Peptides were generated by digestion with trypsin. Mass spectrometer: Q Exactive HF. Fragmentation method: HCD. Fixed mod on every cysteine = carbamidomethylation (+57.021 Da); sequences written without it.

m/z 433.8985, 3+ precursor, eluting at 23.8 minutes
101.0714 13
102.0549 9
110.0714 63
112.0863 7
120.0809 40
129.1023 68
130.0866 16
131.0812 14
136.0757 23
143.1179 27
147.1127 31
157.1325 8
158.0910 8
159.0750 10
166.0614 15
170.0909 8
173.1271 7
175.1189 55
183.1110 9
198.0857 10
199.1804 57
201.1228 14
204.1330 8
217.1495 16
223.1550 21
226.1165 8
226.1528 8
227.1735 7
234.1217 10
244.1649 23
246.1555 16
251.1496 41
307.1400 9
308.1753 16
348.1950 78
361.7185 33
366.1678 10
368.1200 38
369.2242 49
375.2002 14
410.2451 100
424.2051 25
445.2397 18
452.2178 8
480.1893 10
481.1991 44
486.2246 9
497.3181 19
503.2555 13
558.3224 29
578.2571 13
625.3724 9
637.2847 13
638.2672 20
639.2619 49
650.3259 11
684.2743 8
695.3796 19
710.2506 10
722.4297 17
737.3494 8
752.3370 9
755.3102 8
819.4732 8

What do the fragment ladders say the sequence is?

The precursor is at m/z 433.8985, its charge is 3+, and its neutral mass is 1298.674 Da.

The y-ion series, read from the C-terminus, with a start of 19.018 (water plus a proton):
y1 175.1189: +156.1011 = R
y3 369.2242: +194.1053 = tentatively P + P
y4 497.3181: +128.0939 = K
y5 625.3724: +128.0543 = Q
y6 722.4297: +97.0573 = P
Last y ion to whole peptide (MH+): 577.25 = a stretch of undetermined residues

The b series is read from the N-terminus and starts from a proton (1.007):
b2 251.1496: +250.1423 = a gap, perhaps H + L/I
b4 481.1991: +230.0495 = tentatively D + D
b5 578.2571: +97.0580 = P

So far the sequence reads [gap 250.1423][gap 230.0495]PPQK[gap 194.1053]R, with masses in place of the unread parts.

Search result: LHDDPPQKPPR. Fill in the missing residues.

LH weighs 250.143, for the gap of 250.1423.
DD weighs 230.054, for the gap of 230.0495.
PP weighs 194.106, for the gap of 194.1053.
Peptide mass: 1298.673 Da (calculated).

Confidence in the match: very high
Ion assignments: 101.0714: imm. Q; 110.0714: imm. H; 112.0863: imm. R-NH3; 158.0910: y1-NH3; 175.1189: y1; 223.1550: a2; 251.1496: b2; 361.7185: y6^2; 368.1200: int. HDD; 369.2242: y3; 410.2451: y7^2; 481.1991: b4; 497.3181: y4; 578.2571: b5; 625.3724: y5; 722.4297: y6